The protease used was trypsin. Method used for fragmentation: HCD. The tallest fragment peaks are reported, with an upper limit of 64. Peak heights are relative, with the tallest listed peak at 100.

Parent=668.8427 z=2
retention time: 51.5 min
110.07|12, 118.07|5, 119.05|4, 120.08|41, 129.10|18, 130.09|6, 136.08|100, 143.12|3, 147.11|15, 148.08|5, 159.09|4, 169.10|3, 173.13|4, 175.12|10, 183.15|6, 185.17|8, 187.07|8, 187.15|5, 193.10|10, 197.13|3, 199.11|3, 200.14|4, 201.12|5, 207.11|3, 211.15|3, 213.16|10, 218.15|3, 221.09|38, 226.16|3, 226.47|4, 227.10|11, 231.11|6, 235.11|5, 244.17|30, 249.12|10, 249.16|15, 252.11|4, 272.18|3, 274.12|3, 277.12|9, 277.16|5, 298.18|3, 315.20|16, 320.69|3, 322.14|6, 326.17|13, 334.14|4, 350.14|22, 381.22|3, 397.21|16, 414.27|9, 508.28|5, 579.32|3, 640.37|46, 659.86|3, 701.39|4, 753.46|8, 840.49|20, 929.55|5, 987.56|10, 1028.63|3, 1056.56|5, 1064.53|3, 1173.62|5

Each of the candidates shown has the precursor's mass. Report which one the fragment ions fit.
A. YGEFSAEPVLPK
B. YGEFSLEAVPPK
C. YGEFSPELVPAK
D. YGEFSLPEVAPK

D

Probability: 0.99
Fragment annotation: 120.08 [imm(F)]; 129.10 [y1-18]; 130.09 [y1-17]; 136.08 [imm(Y)]; 147.11 [y1]; 169.10 [internal AP]; 173.13 [internal SL-28]; 183.15 [internal LP-28]; 187.07 [internal GE]; 193.10 [a2]; 199.11 [internal PE-28]; 201.12 [internal SL]; 207.11 [internal FS-28]; 211.15 [internal LP]; 221.09 [b2]; 226.16 [y2-18]; 227.10 [internal PE]; 235.11 [internal FS]; 244.17 [y2]; 249.12 [internal EF-28]; 277.12 [internal EF]; 298.18 [y3-17]; 315.20 [y3]; 320.69 [y6(2+)]; 322.14 [a3]; 326.17 [internal PEV]; 334.14 [internal GEF]; 350.14 [b3]; 397.21 [internal PEVA]; 414.27 [y4]; 640.37 [y6]; 753.46 [y7]; 840.49 [y8]; 987.56 [y9]; 1173.62 [y11]